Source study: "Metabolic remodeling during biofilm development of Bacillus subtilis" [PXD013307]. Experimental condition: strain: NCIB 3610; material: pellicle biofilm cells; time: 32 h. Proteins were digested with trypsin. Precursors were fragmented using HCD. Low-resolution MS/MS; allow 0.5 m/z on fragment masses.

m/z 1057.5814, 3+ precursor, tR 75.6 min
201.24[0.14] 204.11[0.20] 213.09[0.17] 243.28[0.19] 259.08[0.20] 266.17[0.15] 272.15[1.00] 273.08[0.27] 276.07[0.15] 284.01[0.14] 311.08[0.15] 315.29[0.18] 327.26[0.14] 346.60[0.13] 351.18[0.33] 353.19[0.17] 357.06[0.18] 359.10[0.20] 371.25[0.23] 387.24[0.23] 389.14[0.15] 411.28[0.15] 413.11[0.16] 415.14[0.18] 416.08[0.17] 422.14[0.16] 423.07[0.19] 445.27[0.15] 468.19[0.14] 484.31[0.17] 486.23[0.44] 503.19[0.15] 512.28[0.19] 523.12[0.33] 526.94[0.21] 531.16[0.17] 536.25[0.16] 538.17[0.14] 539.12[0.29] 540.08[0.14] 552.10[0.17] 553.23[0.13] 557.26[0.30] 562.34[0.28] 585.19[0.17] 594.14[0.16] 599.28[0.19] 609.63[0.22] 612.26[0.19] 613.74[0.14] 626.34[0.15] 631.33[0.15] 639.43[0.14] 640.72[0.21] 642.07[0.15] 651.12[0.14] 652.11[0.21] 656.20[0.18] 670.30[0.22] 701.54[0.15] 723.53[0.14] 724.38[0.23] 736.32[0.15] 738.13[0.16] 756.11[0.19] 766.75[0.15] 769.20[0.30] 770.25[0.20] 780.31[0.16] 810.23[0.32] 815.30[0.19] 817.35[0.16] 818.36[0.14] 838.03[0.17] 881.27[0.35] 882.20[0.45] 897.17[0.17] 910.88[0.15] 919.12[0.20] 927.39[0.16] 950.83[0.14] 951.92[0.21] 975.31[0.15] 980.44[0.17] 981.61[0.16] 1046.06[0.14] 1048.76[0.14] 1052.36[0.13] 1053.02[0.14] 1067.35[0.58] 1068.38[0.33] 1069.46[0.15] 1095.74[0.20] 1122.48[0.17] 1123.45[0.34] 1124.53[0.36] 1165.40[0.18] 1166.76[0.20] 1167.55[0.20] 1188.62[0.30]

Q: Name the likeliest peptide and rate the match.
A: KLIGAEPDEVAIVPSVSDALVSVASSLTAFGK - 99%

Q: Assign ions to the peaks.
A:
* 204.11 = y2
* 351.18 = y3
* 422.14 = y4
* 523.12 = y5
* 562.34 = b11²⁺
* 612.26 = b6
* 810.23 = y8
* 881.27 = y9
* 910.88 = b18²⁺
* 980.44 = y10
* 1052.36 = b10
* 1067.35 = y11
* 1068.38 = y11 isotope
* 1123.45 = b11

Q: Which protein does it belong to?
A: Uncharacterized aminotransferase YcbU (ycbU, P42253), residues 67 to 98.

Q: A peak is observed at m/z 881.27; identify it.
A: m/z 881.27: y9, the last 9 residues (ASSLTAFGK), charge 1+.